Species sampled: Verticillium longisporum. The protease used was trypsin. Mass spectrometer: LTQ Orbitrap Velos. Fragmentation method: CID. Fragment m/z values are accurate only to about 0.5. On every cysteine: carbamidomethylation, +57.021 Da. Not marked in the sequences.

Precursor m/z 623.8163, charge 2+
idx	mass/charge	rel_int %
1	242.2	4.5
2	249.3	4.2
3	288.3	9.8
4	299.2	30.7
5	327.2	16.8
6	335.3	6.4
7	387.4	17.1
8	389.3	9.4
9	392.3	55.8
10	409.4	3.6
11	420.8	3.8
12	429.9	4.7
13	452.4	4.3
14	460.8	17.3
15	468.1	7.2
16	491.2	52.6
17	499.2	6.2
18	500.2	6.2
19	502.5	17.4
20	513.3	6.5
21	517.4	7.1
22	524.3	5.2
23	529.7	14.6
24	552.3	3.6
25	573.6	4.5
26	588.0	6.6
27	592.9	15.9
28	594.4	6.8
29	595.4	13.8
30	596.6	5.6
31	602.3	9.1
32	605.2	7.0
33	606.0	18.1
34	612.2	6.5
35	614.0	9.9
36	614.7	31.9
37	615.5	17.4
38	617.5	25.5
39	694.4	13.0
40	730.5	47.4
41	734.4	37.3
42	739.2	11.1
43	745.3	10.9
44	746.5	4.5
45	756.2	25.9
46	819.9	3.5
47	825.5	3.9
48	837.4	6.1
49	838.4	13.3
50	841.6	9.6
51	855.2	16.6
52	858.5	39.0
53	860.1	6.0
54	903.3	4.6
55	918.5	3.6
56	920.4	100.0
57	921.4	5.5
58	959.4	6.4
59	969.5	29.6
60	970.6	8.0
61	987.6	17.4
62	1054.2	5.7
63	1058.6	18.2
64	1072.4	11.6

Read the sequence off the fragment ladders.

The precursor m/z of 623.8163 at charge 2+ translates to a neutral mass of 1245.618 Da.

y series, read from the C-terminus, starting from water plus a proton (19.018):
y2 288.3: +269.3 = perhaps L/I + R (order unknown)
y3 387.4: +99.1 = V
y4 502.5: +115.1 = D
y5 617.5: +115.0 = D
y6 730.5: +113.0 = L/I
y7 858.5: +128.0 = K/Q
y8 987.6: +129.1 = E
y9 1058.6: +71.0 = A
Mass difference, last y ion to MH+: 188.0 = perhaps G + M, or S + T (order unknown)

b-ion series, N-terminus onward, starting at 1.007 (a proton):
b? 389.3: +388.3 = unidentified residues
b? 517.4: +128.1 = K/Q
b? 745.3: +227.9 = perhaps D + L/I, or E + V, or M + P, or N + N (order unknown)
b? 959.4: +214.1 = perhaps D + V, or L/I + T (order unknown)
b? 1072.4: +113.0 = L/I
What is left from the last b ion to MH+ less water: 156.2 = R

From these steps alone: {188.0}AE(K/Q)LDDVLR. L is written for L/I.

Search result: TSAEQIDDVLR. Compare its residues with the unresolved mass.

TS accounts for the 188.0 gap (calc. 188.080).
The whole peptide comes to 1245.620 Da, against 1245.618 measured.

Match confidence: high
Fragment ions:
- y2, 288.3
- y3, 387.4
- y4, 502.5
- y5, 617.5
- y6, 730.5
- y7, 858.5
- y7++, 429.9
- y8, 987.6
- y9, 1058.6
- y10++, 573.6
- b4, 389.3
- b5, 517.4
- b7, 745.3
- b9, 959.4
- b10, 1072.4
- y7-NH3, 841.6
- y8-H2O, 969.5
- b3-H2O, 242.2
- b5-H2O, 499.2
- precursor-H2O++, 614.7
- b7 iso1, 746.5